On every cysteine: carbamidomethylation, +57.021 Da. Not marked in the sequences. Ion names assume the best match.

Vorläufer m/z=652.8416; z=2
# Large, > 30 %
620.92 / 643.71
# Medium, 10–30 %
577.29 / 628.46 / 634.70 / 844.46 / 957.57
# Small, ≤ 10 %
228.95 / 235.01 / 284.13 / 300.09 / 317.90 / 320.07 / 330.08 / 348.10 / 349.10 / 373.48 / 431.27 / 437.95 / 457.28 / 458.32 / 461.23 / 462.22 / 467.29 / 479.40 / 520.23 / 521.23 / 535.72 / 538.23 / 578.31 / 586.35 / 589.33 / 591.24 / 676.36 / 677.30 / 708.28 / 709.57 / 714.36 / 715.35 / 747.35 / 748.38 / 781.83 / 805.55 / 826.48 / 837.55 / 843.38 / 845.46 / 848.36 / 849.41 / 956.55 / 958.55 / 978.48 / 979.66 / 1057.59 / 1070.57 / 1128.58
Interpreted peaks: y4 = 457.28, y5 +E = 586.35, y6 +E = 715.35, y7 +E = 844.46, y8 +I = 957.57, y9 +L = 1070.57, y9^2 = 535.72, b2 +M[Oxidation]S = 235.01, b3 +L = 348.10, b4 +I = 461.23, b7 +EEE = 848.36, y7-H2O = 826.48, b3-H2O = 330.08, p-H2O^2 = 643.71, y4 iso1 = 458.32, y7 iso1 = 845.46, b7 iso1 = 849.41, y8 iso1 = 958.55
Candidate peptides:
1) M[Oxidation]SLIEEEGSK[Label:2H(4)]R[Label:13C(6)], high, 99%
Modified residues: oxidation on M1, a SILAC label on K10 and a heavy SILAC label on R11 | Molecular formula: C46[13C]6H87[2H]4N15O21S | Precursor mass error: -0.0 ppm | Bonds covered: 6 of 10 | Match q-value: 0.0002 | Source protein: Glycogen phosphorylase, liver form (PYGL, P06737) | Position in protein: 429-439

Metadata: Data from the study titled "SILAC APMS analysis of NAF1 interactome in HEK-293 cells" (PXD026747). Sample species: Homo sapiens. SILAC (light/medium/heavy) GFP-Trap IP, SDS-PAGE, ten gel slices, in-gel trypsin digestion, nanoLC on LTQ Orbitrap Elite, CID in ion trap. enzyme=trypsin. Instrument | LTQ Orbitrap Elite. Expect fragment mass errors of up to 0.5 m/z.